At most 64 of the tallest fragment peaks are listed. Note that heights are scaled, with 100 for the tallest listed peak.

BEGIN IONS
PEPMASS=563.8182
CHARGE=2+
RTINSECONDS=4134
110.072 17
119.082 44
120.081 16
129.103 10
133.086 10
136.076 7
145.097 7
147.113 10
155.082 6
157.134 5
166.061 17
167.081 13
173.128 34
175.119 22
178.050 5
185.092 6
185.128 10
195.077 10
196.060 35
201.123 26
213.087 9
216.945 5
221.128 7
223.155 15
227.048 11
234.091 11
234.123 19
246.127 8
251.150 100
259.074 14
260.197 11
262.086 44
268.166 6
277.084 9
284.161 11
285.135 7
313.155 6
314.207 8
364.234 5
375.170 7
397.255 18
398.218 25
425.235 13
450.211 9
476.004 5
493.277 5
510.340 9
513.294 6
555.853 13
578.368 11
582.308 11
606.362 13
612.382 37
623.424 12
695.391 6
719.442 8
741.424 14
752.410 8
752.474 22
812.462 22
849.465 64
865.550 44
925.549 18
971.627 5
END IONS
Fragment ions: 147.11 y1 | 260.20 y2 | 397.26 y3 | 510.34 y4 | 623.42 y5 | 752.47 y6 | 865.55 y7 | 513.29 y8²⁺ | 262.09 b2 | 375.17 b3 | 129.10 y1-H2O | 234.09 a2 | 364.23 internal LLH | 493.28 internal ELLH | 110.07 imm H
Best candidate: TC[Carbamidomethyl]LELLHLK
Conf.: confident
PTMs: carbamidomethylation on C2; Elemental formula: C50H87N13O14S; Calculated monoisotopic mass: 1125.6216 Da; Mass error: +0.2 ppm; Intensity explained: 23%; Source protein: 3'-5' exonuclease (A0A0F7SN75); Protein's organism: Phaffia rhodozyma; Measured neutral mass: 1125.622 Da; Order not shown by the fragments: none
Likely interfering peptide: SILAEPLQVR (2+), giving 175.12 y1 | 201.12 b2 | 314.21 b3 | 612.38 y5 | 741.42 y6 | 812.46 y7 | 925.55 y8

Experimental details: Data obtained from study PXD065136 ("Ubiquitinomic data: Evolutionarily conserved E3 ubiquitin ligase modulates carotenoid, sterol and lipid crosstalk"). The sample comes from Phaffia rhodozyma. Enzyme: trypsin. Fragmentation was carried out by HCD, with Q Exactive HF-X as the instrument.